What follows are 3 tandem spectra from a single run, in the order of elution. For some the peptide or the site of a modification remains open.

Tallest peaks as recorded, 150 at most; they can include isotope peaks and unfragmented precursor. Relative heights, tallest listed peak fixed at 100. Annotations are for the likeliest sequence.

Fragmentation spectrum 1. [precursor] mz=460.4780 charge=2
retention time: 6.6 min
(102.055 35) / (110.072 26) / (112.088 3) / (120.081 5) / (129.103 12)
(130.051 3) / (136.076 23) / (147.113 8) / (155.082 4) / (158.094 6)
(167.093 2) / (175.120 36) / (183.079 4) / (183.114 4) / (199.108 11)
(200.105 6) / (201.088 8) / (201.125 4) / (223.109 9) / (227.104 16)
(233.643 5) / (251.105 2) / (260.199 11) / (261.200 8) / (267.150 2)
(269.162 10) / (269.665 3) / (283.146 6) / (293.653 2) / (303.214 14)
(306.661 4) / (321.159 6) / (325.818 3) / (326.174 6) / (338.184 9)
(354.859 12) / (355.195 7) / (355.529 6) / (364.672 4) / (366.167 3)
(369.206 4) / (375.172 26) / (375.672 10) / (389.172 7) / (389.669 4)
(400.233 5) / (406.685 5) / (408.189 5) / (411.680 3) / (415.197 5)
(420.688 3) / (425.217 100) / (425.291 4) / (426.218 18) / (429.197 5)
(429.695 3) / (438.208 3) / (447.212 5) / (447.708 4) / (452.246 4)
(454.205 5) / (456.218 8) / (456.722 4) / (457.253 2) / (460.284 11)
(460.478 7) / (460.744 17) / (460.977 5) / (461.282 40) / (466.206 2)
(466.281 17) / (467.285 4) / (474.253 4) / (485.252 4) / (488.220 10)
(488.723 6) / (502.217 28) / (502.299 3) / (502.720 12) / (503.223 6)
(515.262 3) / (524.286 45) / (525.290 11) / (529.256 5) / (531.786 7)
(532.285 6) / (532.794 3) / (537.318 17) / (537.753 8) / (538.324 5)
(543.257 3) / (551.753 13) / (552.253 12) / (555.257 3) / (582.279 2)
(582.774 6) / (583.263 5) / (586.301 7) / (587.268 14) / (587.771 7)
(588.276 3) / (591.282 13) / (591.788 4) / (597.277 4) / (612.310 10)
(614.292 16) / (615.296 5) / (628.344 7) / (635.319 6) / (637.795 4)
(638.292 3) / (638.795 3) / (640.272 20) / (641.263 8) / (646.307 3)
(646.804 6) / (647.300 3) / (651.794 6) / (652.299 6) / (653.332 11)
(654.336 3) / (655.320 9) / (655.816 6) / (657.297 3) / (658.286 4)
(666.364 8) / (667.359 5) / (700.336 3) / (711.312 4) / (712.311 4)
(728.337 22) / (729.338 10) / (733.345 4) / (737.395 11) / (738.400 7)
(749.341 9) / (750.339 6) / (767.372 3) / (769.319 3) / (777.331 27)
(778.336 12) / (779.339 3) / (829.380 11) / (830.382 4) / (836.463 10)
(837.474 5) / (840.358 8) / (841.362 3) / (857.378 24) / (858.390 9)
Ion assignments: no ion series assigned
Sequences that fit: none found
Part of the spectrum fits: AQREENEVSYR (3+), giving y1 175.120, y2 338.184, y3 425.217, y4 524.286, b5 614.292, b6 728.337, y6 767.372, b7 857.378

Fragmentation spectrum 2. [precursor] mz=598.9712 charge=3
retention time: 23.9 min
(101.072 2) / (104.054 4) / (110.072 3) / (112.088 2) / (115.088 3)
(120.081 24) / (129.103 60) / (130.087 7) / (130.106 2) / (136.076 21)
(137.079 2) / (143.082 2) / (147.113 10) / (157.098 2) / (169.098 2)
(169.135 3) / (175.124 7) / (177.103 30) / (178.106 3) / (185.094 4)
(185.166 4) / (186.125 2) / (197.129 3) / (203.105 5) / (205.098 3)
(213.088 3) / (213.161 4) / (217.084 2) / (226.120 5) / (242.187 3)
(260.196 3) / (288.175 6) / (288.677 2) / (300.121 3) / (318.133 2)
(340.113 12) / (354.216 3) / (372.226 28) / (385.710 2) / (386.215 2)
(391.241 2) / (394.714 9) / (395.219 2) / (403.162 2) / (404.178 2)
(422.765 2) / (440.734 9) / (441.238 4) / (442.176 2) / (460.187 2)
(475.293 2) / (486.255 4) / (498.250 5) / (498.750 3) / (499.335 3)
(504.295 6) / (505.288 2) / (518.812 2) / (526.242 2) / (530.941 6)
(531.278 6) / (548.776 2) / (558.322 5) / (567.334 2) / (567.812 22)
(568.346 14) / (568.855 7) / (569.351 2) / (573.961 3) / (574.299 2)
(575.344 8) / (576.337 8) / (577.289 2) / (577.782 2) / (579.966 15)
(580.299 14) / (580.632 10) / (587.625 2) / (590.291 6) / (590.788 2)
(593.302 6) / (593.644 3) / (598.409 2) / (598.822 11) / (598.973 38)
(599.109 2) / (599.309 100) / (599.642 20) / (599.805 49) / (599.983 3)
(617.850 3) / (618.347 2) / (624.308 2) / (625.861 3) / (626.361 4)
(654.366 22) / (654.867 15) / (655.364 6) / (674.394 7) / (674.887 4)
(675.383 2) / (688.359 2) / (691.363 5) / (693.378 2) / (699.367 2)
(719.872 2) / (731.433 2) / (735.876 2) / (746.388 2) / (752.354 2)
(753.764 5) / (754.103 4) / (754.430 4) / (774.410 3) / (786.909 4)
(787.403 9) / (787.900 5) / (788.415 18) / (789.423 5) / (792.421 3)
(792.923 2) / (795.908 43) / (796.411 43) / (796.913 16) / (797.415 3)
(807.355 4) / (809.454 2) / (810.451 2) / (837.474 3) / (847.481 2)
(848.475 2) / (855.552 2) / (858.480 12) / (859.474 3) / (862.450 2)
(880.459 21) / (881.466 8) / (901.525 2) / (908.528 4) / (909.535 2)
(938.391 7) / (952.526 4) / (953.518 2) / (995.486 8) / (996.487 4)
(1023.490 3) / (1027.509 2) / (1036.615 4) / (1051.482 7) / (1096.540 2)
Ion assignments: no ion series assigned
Sequences that fit: unassigned

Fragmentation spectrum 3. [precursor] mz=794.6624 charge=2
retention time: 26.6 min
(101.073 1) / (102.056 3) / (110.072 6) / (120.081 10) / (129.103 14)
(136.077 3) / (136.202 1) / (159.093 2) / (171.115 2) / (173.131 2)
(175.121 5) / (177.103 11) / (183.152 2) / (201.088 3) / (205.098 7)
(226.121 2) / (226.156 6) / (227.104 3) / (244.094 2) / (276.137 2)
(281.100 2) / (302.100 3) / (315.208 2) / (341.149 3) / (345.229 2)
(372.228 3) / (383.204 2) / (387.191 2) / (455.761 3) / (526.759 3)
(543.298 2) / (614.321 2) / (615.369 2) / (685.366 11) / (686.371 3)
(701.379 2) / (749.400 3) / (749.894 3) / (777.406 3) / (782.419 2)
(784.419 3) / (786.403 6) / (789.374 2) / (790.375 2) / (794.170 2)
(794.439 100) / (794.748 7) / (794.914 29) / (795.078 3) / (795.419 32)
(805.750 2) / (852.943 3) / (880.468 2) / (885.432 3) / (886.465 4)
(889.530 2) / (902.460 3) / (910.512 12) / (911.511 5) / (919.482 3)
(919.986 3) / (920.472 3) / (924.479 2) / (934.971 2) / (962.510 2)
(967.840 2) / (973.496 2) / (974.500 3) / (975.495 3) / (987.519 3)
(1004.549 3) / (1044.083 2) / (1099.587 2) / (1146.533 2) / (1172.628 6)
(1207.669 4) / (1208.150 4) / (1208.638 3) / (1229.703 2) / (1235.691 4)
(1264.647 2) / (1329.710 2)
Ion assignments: no ion series assigned
Sequences that fit: no peptide assigned

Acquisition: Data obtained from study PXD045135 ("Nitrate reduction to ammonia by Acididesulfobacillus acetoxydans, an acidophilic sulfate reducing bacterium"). The sample was obtained from Acididesulfobacillus acetoxydans. Cells sonicated, proteins reduced, alkylated, captured by protein aggregation capture, trypsin digested, C8 cleanup; nanoLC EASY-nLC1000 C18 50 min gradient, Orbitrap Exploris 480 DDA, MaxQuant LFQ. Conditions of this sample: strain: DSM 29876; material: cells; medium: anoxic basal medium with glycerol and yeast extract; time: mid-exponential phase; treatment: nitrate as electron acceptor (20 mM nitrate). Digest: trypsin. Acquired on Orbitrap Exploris 480 with HCD.